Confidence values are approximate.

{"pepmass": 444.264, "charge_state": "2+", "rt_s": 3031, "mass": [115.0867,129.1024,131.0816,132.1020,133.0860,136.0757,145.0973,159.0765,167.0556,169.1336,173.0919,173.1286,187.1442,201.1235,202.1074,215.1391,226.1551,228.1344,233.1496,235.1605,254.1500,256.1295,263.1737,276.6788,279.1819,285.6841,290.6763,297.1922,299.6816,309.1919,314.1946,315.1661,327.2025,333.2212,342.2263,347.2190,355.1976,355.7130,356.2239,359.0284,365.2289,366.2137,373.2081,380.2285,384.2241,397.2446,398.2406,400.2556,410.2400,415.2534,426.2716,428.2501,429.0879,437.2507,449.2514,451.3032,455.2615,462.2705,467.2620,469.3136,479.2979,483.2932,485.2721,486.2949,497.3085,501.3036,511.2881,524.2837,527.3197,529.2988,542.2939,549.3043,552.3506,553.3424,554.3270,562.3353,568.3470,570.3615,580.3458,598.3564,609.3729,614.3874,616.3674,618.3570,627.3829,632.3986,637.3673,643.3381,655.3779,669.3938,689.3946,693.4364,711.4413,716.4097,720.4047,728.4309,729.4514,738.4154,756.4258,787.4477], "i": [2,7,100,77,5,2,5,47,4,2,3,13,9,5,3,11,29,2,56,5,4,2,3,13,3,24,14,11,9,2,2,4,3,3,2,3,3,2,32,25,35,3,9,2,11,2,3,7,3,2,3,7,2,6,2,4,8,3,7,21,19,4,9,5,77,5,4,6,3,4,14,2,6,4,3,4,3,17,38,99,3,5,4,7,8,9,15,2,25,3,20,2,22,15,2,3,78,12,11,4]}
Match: SAPKASLTL
ID confidence: near certain, 99%
Other possibilities: none close
Modified residues: none
Elemental formula: C39H70N10O13
Protein's organism: Homo sapiens
Order taken from the database: S1-A2
Peak labels: 131.08 [a_2], 132.10 [y_1], 159.08 [b_2], 173.13 [SL-CO internal], 201.12 [SL internal], 215.14 [y_2-H2O], 226.16 [PK internal], 228.13 [b_5++], 233.15 [y_2], 256.13 [b_3], 297.19 [APK internal], 356.22 [y_7-H2O++], 365.23 [y_7++], 366.21 [b_4-H2O], 373.21 [ASLT internal], 384.22 [b_4], 400.26 [KASL internal], 415.25 [y_4-H2O], 437.25 [b_5-H2O], 455.26 [b_5], 486.29 [y_5-H2O], 497.31 [PKASL internal], 524.28 [b_6-H2O], 542.29 [b_6], 598.36 [PKASLT internal], 614.39 [y_6-H2O], 627.38 [a_7], 632.40 [y_6], 637.37 [b_7-H2O], 655.38 [b_7], 711.44 [y_7-H2O], 728.43 [a_8], 729.45 [y_7], 738.42 [b_8-H2O], 756.43 [b_8]

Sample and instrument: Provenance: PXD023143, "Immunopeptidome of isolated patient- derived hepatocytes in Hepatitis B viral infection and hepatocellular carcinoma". Material from Homo sapiens was analysed. Recorded for this sample: extract: HLA-I bound peptides (immunoprecipitation). Measurement was carried out with no protease digestion. Instrument = Orbitrap Fusion Lumos; fragmentation = HCD.